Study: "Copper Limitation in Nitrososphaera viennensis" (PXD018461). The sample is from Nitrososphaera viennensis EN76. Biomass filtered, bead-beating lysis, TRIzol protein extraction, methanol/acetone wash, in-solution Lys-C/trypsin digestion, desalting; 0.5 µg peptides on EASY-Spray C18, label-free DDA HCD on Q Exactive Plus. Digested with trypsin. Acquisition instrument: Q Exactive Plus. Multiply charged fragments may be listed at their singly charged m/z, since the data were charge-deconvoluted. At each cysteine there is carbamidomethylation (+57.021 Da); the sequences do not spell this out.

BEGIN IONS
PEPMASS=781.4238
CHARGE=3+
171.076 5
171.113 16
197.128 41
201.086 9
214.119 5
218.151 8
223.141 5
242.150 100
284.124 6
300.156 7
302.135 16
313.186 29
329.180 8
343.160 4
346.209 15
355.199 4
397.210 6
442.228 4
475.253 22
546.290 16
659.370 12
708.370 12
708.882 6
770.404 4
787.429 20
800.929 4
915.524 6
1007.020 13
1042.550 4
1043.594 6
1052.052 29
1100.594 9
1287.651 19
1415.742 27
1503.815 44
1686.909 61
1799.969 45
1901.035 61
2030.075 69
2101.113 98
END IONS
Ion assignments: 218.151 y2 +AK | 346.209 y3 +Q | 475.253 y4 +E | 546.290 y5 +A | 659.370 y6 +L | 787.429 y7 +Q | 915.524 y8 +K | 1043.594 y9 +Q | 1287.651 y11 +DE | 1415.742 y12 +K | 708.370 y12 2+ | 1686.909 y15 +SAI | 1799.969 y16 +L | 1901.035 y17 +T | 2030.075 y18 +E | 2101.113 y19 +A | 1100.594 y20 2+ +V | 242.150 b3 +AAV | 313.186 b4 +A | 442.228 b5 +E | 329.180 y3-NH3 | 770.404 y7-NH3 | 1007.020 y18-NH3 2+ | 1042.550 y19-NH3 2+ | 171.113 int. AV | 201.086 int. AE | 284.124 int. AET-H2O | 300.156 int. VAE | 302.135 int. AET
Plausible peptides:
  AAVAETLSAIKDEQKQLAEQAK, very strong, 99%
Theoretical neutral mass: 2341.2489 Da
Source protein: Putative Mg-chelatase subunit (NVIE_008220, A0A060HIB4)
Location: 490-511
Species: Nitrososphaera viennensis
Measured neutral mass: 2341.250 Da